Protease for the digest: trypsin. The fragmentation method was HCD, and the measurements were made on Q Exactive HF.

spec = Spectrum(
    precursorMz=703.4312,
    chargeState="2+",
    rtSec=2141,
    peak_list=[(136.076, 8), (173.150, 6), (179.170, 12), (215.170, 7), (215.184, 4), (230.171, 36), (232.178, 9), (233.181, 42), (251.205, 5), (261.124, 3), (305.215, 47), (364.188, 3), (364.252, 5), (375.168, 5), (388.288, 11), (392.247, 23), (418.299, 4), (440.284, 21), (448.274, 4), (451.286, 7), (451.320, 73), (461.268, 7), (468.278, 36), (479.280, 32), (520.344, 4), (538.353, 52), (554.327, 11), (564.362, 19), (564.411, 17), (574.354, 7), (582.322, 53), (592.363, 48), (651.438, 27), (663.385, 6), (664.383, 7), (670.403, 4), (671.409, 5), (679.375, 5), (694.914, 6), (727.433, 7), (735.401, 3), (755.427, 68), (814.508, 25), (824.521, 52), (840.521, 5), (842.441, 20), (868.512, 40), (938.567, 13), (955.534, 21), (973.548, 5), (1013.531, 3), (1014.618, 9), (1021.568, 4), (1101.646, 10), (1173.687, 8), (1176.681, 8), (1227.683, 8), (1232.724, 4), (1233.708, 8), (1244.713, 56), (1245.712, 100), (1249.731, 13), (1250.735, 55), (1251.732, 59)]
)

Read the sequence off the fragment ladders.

Precursor: m/z 703.4312; charge: 2+; neutral mass: 1404.848 Da.

y series, read from the C-terminus, beginning at water plus a proton (19.018):
y1 451.320: +432.302 = K(+304.21)
y2 538.353: +87.033 = S
y3 651.438: +113.085 = L/I
y4 814.508: +163.070 = Y
y6 1014.618: +200.110 = maybe L/I + S, or T + V; order not shown
Between the last y ion and the whole peptide (MH+): 391.24 = S with the terminal +304.21

b fragments, read from the N-terminus, starting with one proton (1.007):
b1 392.247: +391.240 = S with the terminal +304.21
b2 479.280: +87.033 = S
b3 592.363: +113.083 = L/I
b4 755.427: +163.064 = Y
b5 868.512: +113.085 = L/I
Gap from the last b ion to MH+ - H2O: 519.33 = maybe K(+304.21) + S; order not shown

matched_peptide = [TMTpro]-SSIYISK[TMTpro]; calculated_mass = 1404.847 Da. The mass differences alone cannot distinguish L from I.

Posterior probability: 99%
Matched peaks: 136.08 imm. Y, 305.22 tag ion, 364.19 int SIY, 364.25 a1, 392.25 b1, 451.29 a2, 451.32 y1, 461.27 b2-18, 479.28 b2, 520.34 y2-18, 538.35 y2, 574.35 b3-18, 592.36 b3, 651.44 y3, 694.91 parent-17^2, 727.43 a4, 755.43 b4, 814.51 y4, 840.52 a5, 868.51 b5, 1014.62 y6